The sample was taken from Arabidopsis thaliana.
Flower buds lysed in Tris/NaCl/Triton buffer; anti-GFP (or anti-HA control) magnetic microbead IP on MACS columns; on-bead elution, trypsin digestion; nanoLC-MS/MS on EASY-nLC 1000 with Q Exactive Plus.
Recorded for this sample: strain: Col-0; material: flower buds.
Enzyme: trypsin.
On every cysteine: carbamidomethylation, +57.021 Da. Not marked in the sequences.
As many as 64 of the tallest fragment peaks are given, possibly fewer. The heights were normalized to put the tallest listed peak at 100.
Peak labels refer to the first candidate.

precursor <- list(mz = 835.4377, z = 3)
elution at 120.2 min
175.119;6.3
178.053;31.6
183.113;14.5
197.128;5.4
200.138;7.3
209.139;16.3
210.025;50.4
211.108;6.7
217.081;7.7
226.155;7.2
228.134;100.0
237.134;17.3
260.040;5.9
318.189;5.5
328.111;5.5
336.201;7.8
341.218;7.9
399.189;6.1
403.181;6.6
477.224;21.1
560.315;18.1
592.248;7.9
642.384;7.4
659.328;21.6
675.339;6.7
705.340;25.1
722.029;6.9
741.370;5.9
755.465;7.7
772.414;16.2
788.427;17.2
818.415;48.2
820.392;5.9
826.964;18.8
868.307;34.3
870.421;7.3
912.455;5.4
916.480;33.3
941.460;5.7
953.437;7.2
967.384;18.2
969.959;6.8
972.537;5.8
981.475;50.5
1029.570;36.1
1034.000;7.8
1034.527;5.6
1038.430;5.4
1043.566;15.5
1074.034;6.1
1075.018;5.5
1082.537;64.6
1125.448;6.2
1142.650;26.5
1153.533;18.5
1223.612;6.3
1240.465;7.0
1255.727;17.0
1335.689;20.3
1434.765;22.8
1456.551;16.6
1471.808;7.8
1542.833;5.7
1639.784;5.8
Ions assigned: 175.119 y1+ +R | 477.224 y4+ +ACA | 592.248 y5+ +D | 705.340 y6+ +I | 818.415 y7+ +L | 981.475 y8+ +Y | 1223.612 y10+ +NK | 1639.784 y14+ | 820.392 y14++ | 912.455 y16++ +LA | 969.959 y17++ +D | 1034.000 y18++ +K | 1082.537 y19++ +P | 722.029 y19+++ | 228.134 b2+ +LN | 341.218 b3+ +I | 1074.034 y19-NH3++ | 211.108 b2-NH3+ | 200.138 a2+
Match: LNIPKDLASEEANKYLIDACAR - 90%
PTMs: only the fixed ones
Monoisotopic mass: 2503.2741 Da
Error: +6.9 ppm
Matched intensity: 38%
Cleavages seen: 13 of 21
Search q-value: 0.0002
Probably co-isolated: KATDLLLQLDSIQGR, charge 2, m/z 835.98; its peaks: 560.315 y5+ | 642.384 b6+ | 675.339 y6+ | 755.465 b7+ | 788.427 y7+ | 916.480 y8+ | 1029.570 y9+ | 1142.650 y10+ | 1255.727 y11+ | 1471.808 y13+